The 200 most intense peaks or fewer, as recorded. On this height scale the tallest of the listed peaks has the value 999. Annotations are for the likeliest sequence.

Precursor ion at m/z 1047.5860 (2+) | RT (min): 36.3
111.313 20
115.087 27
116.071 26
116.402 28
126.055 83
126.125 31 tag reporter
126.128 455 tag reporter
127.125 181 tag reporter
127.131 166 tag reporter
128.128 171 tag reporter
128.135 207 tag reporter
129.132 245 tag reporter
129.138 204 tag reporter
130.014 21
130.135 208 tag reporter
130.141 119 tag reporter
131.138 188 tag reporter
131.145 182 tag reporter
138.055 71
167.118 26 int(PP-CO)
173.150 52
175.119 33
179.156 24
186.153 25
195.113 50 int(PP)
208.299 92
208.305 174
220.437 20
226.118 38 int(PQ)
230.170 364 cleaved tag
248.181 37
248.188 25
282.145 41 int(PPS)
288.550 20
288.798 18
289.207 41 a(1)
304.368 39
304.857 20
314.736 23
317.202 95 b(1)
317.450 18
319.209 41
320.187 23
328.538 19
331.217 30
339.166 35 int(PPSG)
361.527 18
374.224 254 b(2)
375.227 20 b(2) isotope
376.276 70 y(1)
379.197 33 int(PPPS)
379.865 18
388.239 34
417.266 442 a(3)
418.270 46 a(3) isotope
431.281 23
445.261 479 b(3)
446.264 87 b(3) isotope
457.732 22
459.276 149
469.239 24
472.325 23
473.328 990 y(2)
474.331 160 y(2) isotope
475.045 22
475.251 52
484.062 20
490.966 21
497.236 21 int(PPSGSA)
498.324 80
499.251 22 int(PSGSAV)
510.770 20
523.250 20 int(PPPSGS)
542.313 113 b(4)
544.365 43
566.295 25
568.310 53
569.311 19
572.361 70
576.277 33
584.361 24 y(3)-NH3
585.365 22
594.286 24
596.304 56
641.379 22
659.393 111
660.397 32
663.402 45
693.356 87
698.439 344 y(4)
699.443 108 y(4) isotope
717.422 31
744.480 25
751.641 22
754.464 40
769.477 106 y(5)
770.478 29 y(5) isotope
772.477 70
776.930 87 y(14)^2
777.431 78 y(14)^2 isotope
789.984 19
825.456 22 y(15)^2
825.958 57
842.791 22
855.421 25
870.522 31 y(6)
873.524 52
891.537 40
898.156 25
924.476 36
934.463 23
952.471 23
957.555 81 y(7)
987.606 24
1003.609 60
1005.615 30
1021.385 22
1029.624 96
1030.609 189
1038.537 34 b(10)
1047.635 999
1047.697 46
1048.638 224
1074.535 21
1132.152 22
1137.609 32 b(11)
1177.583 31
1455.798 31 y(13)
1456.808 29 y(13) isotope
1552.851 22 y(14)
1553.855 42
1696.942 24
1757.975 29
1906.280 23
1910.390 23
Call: [+229.1629]-SGAPPPSGSAVSTAPQPK[+229.1629]
Reliability: very strong
Lower-ranked matches: none
Mods: a TMT 6/10/11-plex tag on the N-terminus and a TMT 6/10/11-plex tag on K18
Theoretical neutral mass: 2093.1523 Da
Error: +2.5 ppm
Intensity explained: 60%
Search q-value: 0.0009
Species: Homo sapiens
Stretches of unproven order: P6-A10, P15-Q16

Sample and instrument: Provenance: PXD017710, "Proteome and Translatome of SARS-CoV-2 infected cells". This one is from Homo sapiens. Sample conditions: run type: fraction series; material: cells; fraction: 5. The protease used was trypsin. Instrument and fragmentation method: Q Exactive HF, HCD.